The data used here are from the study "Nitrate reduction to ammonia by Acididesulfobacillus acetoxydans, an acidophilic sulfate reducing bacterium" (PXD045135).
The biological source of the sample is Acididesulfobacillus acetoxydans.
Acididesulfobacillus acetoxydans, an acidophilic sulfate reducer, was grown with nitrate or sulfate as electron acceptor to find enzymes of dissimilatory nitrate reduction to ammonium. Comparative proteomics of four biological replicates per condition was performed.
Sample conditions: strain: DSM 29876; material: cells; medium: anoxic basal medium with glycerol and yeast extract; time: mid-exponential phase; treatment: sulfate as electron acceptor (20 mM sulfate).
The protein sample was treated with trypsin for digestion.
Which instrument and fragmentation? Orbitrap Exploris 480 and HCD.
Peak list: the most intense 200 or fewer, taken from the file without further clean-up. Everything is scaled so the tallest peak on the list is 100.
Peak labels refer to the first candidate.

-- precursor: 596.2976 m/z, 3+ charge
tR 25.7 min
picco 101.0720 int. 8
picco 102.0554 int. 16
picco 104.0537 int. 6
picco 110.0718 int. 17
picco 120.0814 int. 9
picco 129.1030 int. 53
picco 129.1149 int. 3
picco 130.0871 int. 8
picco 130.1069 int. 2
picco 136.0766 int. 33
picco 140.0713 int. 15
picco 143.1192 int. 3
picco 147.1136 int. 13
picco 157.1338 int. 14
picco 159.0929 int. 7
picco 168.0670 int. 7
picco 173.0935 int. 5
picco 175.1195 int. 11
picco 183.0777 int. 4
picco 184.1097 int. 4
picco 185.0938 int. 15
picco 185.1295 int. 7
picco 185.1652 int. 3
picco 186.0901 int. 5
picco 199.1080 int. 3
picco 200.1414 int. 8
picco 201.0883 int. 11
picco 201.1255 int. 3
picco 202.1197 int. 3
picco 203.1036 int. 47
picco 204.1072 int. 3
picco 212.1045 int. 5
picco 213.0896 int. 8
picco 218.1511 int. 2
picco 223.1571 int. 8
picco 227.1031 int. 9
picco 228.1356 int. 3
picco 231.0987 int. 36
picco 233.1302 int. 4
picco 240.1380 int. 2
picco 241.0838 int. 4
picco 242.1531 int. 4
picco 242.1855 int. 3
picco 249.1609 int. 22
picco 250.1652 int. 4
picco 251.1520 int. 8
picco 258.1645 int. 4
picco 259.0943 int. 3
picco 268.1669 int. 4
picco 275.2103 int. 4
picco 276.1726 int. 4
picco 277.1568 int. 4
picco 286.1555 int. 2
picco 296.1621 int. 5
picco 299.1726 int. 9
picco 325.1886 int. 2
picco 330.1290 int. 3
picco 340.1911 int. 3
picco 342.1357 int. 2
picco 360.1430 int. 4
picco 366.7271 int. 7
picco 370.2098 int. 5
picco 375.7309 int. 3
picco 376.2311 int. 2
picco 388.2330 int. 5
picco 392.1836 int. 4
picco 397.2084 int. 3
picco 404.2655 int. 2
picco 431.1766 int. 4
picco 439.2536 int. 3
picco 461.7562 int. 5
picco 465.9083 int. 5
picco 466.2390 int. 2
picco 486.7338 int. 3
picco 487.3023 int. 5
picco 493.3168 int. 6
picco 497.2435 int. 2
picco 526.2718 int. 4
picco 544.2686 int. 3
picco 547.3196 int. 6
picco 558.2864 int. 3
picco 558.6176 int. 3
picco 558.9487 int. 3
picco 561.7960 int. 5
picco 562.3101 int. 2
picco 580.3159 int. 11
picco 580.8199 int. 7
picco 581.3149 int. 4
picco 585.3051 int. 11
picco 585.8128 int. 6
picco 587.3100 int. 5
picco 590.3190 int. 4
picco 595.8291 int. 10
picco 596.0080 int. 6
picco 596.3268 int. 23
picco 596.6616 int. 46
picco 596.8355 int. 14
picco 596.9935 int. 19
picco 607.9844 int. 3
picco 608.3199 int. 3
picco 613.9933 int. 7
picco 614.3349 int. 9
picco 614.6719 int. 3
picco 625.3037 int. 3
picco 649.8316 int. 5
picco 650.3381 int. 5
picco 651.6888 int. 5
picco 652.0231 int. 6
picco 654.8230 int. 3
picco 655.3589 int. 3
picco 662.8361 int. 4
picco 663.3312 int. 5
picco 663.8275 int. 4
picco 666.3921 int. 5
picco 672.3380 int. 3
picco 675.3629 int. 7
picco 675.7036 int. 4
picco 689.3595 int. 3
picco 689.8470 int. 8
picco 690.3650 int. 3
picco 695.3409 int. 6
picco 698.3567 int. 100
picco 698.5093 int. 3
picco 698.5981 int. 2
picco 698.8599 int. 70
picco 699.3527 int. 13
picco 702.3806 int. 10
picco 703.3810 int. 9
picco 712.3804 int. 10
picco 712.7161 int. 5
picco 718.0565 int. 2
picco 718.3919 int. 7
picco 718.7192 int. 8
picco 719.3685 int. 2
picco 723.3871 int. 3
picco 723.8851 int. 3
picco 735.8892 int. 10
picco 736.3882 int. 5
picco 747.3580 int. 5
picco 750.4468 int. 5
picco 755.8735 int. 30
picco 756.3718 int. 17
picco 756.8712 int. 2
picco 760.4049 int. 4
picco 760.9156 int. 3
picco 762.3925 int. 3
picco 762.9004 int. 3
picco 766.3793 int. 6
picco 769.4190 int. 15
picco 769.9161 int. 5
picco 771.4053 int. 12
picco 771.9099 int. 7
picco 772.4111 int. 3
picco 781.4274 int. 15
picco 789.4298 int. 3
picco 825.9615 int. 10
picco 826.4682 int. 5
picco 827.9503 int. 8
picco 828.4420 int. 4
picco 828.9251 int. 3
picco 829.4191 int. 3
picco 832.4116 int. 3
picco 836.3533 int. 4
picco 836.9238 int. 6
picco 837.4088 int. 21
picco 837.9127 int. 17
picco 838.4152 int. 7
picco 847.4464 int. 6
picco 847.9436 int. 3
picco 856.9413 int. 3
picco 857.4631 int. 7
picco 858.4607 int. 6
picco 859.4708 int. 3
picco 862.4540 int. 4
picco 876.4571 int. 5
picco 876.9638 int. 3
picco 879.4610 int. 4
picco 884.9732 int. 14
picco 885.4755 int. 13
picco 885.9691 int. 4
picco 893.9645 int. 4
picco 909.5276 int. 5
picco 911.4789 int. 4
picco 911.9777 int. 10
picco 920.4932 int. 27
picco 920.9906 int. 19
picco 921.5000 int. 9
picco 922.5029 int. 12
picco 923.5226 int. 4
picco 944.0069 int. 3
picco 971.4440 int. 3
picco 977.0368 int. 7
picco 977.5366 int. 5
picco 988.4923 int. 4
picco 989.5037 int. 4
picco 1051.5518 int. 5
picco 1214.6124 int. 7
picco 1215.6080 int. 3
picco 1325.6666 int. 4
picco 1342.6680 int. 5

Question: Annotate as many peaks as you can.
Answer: 698.3567 -> y11^2 | 698.8599 -> y11^2+i | 136.0766 -> imm Y | 755.8735 -> y12^2 | 249.1609 -> a2 | 837.4088 -> y13^2 | 756.3718 -> y12^2+i | 837.9127 -> y13^2+i | 102.0554 -> imm E | 585.3051 -> y9^2 | 175.1195 -> y1 | 120.0814 -> imm F | 689.8470 -> y11-17^2 | 838.4152 -> y13^2+2i | 649.8316 -> y10^2 | 388.2330 -> y3 | 747.3580 -> y12-17^2 | 465.9083 -> y11^3 | 650.3381 -> y10^2+i | 392.1836 -> b3 | 277.1568 -> b2 | 250.1652 -> a2+i | 129.1149 -> imm R | 689.3595 -> y11-18^2 | 655.3589 -> y5-18 | 497.2435 -> internal-YFSV | 756.8712 -> y12^2+2i | 466.2390 -> y11^3+i

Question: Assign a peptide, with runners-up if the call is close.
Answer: LYDPEYFSVREVNR
Match probability: 99%
Apparently also in the isolation window: TEEAIANLAKQYEGDEKAFKK/4 at m/z 596.56, with 147.1136 -> y1 | 231.0987 -> b2 | 275.2103 -> y2 | 360.1430 -> b3 | 431.1766 -> b4 | 493.3168 -> y4 | 922.5029 -> y8 | 1051.5518 -> y9 | 1214.6124 -> y10 | 1342.6680 -> y11